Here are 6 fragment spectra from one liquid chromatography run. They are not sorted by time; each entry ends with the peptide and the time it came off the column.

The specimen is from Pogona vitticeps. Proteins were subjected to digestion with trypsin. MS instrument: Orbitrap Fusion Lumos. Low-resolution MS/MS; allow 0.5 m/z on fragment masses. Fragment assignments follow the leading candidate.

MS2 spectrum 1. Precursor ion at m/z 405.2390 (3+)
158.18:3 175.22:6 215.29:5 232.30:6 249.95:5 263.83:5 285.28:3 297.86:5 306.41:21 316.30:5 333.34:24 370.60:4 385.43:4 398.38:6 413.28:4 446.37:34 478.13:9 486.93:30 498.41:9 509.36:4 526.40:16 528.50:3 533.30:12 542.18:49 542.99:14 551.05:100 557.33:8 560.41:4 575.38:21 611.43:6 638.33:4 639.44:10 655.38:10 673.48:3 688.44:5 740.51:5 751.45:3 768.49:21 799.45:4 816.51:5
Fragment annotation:
mz,ion
551.05,y9++
446.37,y4+
486.93,y8++
333.34,y3+
575.38,y5+
768.49,b6+
526.40,b4+
639.44,b5+
498.41,a4+
175.22,y1+
232.30,y2+
398.38,b3+
816.51,y7+
688.44,y6+
263.83,b4++
316.30,y3-NH3+
509.36,b4-NH3+
751.45,b6-NH3+
158.18,y1-NH3+
Candidate: IQRQLEITGR
Probability: 0.99
tR = 39.0 min

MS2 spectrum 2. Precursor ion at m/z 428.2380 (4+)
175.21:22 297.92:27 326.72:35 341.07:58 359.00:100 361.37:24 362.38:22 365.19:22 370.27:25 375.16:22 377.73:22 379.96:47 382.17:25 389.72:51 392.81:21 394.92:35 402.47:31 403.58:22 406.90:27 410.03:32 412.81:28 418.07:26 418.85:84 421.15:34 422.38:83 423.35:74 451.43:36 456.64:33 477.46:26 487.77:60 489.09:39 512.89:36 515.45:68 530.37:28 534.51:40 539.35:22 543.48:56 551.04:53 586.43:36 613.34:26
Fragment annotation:
mz,ion
515.45,y9++
551.04,y10++
586.43,y11++
451.43,y8++
539.35,b5+
Candidate: RPPSTAAKSERGEPVK
Probability: 0.99
tR = 27.9 min

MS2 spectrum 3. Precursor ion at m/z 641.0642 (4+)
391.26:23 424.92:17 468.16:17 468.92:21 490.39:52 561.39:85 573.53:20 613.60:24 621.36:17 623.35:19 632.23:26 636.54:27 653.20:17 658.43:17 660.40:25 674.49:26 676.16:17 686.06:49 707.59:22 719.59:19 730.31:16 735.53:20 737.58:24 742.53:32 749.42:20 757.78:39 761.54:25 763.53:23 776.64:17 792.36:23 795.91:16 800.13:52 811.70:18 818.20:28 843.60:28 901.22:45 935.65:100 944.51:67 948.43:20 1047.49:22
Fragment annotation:
mz,ion
935.65,b17-H2O++
561.39,y5+
944.51,b17++
490.39,y4+
800.13,b14++
686.06,b12++
901.22,b16++
742.53,b13++
843.60,b15++
674.49,y6+
761.54,y7+
391.26,y3+
621.36,b11++
Candidate: GKPSEQRVEETELDSDSLAVESR
Probability: 0.99
tR = 45.5 min

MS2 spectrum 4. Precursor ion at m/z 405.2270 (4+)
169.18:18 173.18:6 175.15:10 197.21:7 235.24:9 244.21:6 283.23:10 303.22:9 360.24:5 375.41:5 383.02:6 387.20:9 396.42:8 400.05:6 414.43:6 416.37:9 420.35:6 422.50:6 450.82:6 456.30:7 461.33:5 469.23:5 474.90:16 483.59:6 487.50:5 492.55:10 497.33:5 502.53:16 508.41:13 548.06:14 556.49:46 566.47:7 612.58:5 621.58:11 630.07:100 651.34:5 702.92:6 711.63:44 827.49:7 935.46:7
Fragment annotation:
mz,ion
630.07,y10++
556.49,y9++
711.63,y11++
169.18,a2+
474.90,y11+++
175.15,y1+
492.55,y8++
303.22,y2+
387.20,b6-H2O++
416.37,y3+
396.42,b6++
197.21,b2+
827.49,y7+
566.47,b9++
360.24,b3+
487.50,y4+
Candidate: PVYFQRPENALKR
Probability: 0.99
tR = 44.2 min

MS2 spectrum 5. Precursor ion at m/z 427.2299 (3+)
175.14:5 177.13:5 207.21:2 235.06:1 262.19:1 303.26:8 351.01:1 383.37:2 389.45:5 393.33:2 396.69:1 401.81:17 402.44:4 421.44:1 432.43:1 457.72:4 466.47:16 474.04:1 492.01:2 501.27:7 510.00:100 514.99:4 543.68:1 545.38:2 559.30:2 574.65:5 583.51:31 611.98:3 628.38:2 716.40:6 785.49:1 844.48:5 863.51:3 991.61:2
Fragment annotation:
mz,ion
510.00,y8++
583.51,y9++
401.81,y6++
466.47,y7++
303.26,y2+
175.14,y1+
389.45,y9+++
611.98,y10++
Candidate: GGFSETRIEKR
Probability: 0.99
tR = 34.8 min

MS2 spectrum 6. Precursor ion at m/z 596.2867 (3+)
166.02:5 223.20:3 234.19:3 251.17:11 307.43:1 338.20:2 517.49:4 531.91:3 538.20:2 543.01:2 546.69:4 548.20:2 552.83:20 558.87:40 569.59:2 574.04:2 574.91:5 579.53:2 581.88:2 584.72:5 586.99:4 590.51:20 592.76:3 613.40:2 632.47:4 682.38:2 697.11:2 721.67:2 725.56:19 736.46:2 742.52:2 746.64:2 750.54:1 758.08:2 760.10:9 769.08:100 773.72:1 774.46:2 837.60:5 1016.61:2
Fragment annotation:
mz,ion
769.08,y13++
558.87,y14+++
552.83,y14-H2O+++
590.51,p-H2O+++
725.56,y12++
251.17,b2+
760.10,y13-H2O++
837.60,y14++
632.47,y10++
517.49,y8++
223.20,a2+
581.88,y9++
697.11,y11++
613.40,y5+
Candidate: IHSGETEYQEPNRAR
Probability: 0.99
tR = 31.7 min